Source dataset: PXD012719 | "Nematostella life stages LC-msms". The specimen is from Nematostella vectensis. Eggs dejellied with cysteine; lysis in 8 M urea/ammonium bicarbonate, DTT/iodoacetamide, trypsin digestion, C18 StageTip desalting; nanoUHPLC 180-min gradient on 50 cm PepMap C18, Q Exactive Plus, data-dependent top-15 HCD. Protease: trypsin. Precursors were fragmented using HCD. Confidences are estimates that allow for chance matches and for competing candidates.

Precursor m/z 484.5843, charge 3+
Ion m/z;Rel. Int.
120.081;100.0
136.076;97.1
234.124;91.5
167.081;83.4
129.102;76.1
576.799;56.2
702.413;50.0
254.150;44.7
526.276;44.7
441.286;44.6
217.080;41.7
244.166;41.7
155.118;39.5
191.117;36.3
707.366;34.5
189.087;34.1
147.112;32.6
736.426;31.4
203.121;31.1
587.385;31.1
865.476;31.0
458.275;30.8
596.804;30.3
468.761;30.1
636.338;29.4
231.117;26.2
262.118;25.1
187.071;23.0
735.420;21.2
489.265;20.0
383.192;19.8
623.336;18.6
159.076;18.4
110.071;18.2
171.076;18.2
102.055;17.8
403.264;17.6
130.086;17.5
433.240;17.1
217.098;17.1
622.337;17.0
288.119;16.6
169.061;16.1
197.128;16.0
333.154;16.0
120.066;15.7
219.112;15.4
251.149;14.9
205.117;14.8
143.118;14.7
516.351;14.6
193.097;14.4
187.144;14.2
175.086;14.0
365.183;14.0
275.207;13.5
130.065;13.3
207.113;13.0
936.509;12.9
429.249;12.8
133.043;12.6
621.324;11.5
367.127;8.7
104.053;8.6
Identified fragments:
m/z 147.112: y1+ +K
m/z 275.207: y2+ +K
m/z 403.264: y3+ +Q
m/z 516.351: y4+ +I
m/z 587.385: y5+ +A
m/z 702.413: y6+ +D
m/z 865.476: y7+ +Y
m/z 433.240: y7++
m/z 936.509: y8+ +A
m/z 468.761: y8++
m/z 526.276: y9++ +D
m/z 576.799: y10++ +T
m/z 187.071: b2+ +EG
m/z 129.102: y1-H2O+
m/z 130.086: y1-NH3+
m/z 169.061: b2-H2O+
m/z 383.192: b4-H2O+
m/z 102.055: a1+
m/z 159.076: a2+
m/z 288.119: int(TDA)
m/z 136.076: imm. Y
Suggested sequence: EGITDAYDAIQKK [0.99]
Mods: none | Formula: C63H102N16O23 | Order taken from the database: E1-G2